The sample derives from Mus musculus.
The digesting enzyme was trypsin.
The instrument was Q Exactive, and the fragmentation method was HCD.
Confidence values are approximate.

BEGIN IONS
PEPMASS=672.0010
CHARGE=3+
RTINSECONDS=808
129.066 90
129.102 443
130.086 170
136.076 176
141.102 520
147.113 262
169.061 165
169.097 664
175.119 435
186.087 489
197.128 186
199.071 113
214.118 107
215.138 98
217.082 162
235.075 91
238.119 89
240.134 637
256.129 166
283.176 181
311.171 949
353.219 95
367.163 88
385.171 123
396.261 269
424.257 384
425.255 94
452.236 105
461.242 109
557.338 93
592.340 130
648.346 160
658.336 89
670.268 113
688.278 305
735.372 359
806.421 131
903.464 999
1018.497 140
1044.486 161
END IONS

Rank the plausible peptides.
1. PAAALPASESTDPASGSSNKR (99%)

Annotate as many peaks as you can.
141.10	a2+
169.10	b2+
175.12	y1+
199.07	int(SE-H2O)
214.12	int(AAA)
217.08	int(SE)
238.12	int(PAS-H2O)
240.13	b3+
256.13	int(PAS)
283.18	a4+
311.17	b4+
353.22	int(AALP)
385.17	int(PASE)
396.26	a5+
424.26	b5+
452.24	y9++
592.34	b7+
648.35	y6+
735.37	y7+
806.42	y8+
903.46	y9+
1018.50	y10+